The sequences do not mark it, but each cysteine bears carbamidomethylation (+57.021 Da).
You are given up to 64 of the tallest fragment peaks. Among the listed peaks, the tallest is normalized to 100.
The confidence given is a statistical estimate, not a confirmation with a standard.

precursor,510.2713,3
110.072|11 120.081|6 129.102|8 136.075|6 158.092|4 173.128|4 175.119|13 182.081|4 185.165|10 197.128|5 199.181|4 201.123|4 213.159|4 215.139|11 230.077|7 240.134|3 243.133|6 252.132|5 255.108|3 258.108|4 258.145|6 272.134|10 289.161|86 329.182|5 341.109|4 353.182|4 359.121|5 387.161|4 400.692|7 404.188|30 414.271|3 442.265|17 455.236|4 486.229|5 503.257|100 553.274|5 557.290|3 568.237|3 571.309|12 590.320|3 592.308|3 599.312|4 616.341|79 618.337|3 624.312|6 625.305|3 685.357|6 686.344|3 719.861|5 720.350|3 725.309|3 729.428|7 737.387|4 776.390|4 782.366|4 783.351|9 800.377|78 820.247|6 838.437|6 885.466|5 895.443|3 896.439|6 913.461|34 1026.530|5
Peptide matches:
#1 KEAIENDLIVDNR, 65%
#2 KEALENDLIVDNR, 30%
Explained peaks for the leading candidate:
| m/z | ion |
|---|---|
| 175.119 | y1 |
| 289.161 | y2 |
| 404.188 | y3 |
| 503.257 | y4 |
| 252.132 | y4++ |
| 616.341 | y5 |
| 729.428 | y6 |
| 258.145 | b2 |
| 329.182 | b3 |
| 442.265 | b4 |
| 571.309 | b5 |
| 685.357 | b6 |
| 800.377 | b7 |
| 400.692 | b7++ |
| 913.461 | b8 |
| 158.092 | y1-NH3 |
| 272.134 | y2-NH3 |
| 387.161 | y3-NH3 |
| 486.229 | y4-NH3 |
| 599.312 | y5-NH3 |
| 240.134 | b2-H2O |
| 782.366 | b7-H2O |
| 783.351 | b7-NH3 |
| 895.443 | b8-H2O |
| 896.439 | b8-NH3 |
| 414.271 | a4 |
| 885.466 | a8 |
| 185.165 | internal IV-CO |
| 213.159 | internal IV |
| 215.139 | internal IE-CO |
| 230.077 | internal ND |
| 243.133 | internal IE |
| 341.109 | internal END-H2O |
| 359.121 | internal END |

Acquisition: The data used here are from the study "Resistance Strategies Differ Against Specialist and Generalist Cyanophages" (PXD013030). The sample: organism: Synechococcus; treatment: cyanophage infection. Proteolysis was carried out with trypsin. Mass spectrometer: Q Exactive. Fragmentation method: HCD.